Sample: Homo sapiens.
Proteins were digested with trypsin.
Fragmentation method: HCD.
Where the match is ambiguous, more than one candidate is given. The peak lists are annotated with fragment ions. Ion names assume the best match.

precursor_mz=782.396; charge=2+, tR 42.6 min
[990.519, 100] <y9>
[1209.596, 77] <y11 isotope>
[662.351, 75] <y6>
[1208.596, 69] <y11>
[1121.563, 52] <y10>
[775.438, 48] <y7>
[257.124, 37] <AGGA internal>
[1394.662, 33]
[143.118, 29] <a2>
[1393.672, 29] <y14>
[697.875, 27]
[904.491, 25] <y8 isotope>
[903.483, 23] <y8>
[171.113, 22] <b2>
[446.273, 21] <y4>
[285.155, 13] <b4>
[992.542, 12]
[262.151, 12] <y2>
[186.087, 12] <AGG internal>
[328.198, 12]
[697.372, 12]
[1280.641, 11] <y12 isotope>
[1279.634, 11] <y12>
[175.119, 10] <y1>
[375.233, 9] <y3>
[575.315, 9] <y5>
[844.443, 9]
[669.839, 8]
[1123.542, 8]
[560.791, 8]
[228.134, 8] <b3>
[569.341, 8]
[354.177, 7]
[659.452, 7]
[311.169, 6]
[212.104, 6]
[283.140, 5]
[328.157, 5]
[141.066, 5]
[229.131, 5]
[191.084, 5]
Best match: VAGGASMSQISEALSR
Certainty: 99%
Elemental formula: C63H110N20O24S; Explained intensity: 79%; Bond coverage: 14 of 15; Protein match: Protein zyg-11 homolog A (ZYG11A, Q6WRX3); Protein positions: 337-352; Species: Homo sapiens; Measured neutral mass: 1562.777 Da; Order taken from the database: V1-A2